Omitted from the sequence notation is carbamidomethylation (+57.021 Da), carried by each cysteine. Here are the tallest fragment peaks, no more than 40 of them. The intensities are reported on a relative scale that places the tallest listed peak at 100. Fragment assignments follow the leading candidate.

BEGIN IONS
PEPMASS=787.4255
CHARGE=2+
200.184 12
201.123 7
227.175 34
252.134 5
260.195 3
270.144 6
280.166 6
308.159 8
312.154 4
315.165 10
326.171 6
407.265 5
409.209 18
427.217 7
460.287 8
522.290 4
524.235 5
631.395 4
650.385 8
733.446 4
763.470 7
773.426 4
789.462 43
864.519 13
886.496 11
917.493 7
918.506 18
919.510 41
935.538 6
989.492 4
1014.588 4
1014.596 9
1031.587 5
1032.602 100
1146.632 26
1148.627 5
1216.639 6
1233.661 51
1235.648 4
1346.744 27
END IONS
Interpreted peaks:
260.195: y2
407.265: y3
522.290: y4
650.385: y5
763.470: y6
864.519: y7
935.538: y8
1032.602: y9
326.171: b3
427.217: b4
1014.596: y9-H2O
308.159: b3-H2O
409.209: b4-H2O
524.235: b5-H2O
252.134: int. PAT-H2O
270.144: int. PAT
Shortlist:
1. (-17.03)-QTLTDPATIKDFLK, 99%
PTMs: cyclisation to pyroglutamate on the N-terminus | Calculated mass: 1572.8399 Da | Share of listed intensity explained: 38% | Bond coverage: 10 of 13 | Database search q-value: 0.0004 | Stretches of unproven order: Q1-L3, L13-K14

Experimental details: Species listed for the study: Synechococcus sp. and Picosynechococcus sp. PCC 7002. Conditions of this sample: strain: PCC 7002; material: cells; medium: A+ medium, 37 °C, continuous light; treatment: biotin-phenol 2.5 mM 30 min then H2O2 10 mM 1 min (APEX2 labelling); extract: streptavidin enrichment of biotinylated proteins, on-bead trypsin digest. Proteins were subjected to digestion with trypsin. The mass spectrometer used for acquisition was Q Exactive HF-X. Charge deconvolution was applied to those fragments whose charge was readable.